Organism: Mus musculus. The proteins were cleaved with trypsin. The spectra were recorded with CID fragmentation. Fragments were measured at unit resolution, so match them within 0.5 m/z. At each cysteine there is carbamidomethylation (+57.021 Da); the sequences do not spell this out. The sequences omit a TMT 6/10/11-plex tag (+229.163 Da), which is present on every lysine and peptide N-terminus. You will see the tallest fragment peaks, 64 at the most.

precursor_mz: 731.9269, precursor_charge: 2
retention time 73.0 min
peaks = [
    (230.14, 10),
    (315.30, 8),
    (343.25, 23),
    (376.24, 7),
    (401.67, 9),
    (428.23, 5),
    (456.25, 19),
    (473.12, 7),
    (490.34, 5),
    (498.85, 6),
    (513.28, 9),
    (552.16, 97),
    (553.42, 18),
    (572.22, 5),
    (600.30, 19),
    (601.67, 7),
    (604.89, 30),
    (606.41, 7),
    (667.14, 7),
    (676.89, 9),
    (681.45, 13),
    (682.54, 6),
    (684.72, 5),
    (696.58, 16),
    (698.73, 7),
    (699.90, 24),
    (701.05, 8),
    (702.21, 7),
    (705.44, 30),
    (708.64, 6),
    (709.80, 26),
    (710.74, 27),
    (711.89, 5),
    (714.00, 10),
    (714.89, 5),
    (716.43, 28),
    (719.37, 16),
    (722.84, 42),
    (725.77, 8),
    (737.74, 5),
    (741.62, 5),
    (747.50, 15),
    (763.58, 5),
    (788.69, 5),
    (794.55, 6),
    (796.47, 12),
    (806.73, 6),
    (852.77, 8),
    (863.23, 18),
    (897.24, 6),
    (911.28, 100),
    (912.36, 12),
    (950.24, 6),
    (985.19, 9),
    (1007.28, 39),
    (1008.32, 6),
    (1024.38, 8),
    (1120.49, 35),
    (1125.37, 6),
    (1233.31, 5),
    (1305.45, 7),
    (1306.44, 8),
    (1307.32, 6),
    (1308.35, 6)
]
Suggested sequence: LIGSPVDLTYR (very strong)
Formula: C64[13C]4H112N15[15N]O19
Calculated mass: 1461.8394 Da
Error: -0.1 ppm
Explained intensity: 49%
Protein match: NADH-ubiquinone oxidoreductase 75 kDa subunit, mitochondrial (Ndufs1, Q91VD9)
Residues: 431-441
Termini: one end was not made by the enzyme
Identified fragments:
552.16: y4
667.14: y5
863.23: y7
1007.28: y9
1120.49: y10
343.25: b1
456.25: b2
513.28: b3
600.30: b4
796.47: b6
911.28: b7
1024.38: b8
315.30: a1
428.23: a2
572.22: a4
722.84: parent-18^2+
912.36: b7 13C
1008.32: y9 13C